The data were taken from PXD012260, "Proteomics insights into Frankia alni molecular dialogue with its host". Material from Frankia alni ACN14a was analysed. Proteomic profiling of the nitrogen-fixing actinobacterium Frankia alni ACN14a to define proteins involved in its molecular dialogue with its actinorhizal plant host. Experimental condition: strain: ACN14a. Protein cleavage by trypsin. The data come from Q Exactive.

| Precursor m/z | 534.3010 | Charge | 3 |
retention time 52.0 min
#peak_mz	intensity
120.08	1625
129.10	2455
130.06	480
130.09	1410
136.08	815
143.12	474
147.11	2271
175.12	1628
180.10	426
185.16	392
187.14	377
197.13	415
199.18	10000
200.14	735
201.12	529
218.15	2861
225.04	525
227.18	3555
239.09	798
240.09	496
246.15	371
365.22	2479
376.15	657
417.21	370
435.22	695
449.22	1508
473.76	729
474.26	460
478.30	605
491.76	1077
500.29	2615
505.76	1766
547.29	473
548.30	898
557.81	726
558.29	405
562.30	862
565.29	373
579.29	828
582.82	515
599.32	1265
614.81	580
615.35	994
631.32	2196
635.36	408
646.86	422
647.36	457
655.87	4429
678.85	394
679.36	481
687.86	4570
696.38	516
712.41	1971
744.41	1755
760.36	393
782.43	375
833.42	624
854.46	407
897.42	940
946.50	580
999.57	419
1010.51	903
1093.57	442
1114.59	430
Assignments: y1 = 147.11; y2 = 218.15; y3 = 365.22; y4 = 478.30; y8 = 999.57; y8++ = 500.29; y9 = 1114.59; y9++ = 557.81; y10++ = 631.32; y11++ = 687.86; y12++ = 744.41; b2 = 227.18; b9++ = 562.30; y1-H2O = 129.10; y1-NH3 = 130.09; y2-H2O = 200.14; y2-NH3 = 201.12; y10-CH4SO++ = 599.32; y11-CH4SO++ = 655.87; y11-H2O++ = 678.85; y12-CH4SO++ = 712.41; a2 = 199.18; internal IM(ox)D = 376.15; Imm-F = 120.08
ID: LLIM(ox)DLRDHLFAK - 99%
Molecular formula: C73H121N19O19S
Calculated monoisotopic mass: 1599.8807 Da
Explained intensity: 66%
Bonds covered: 9 of 12
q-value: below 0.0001
Source protein: 4Fe-4S ferredoxin-type domain-containing protein (FRAAL6636, Q0RBC7)
Residues: 310-322
Species: Frankia alni
Measured neutral mass: 1599.881 Da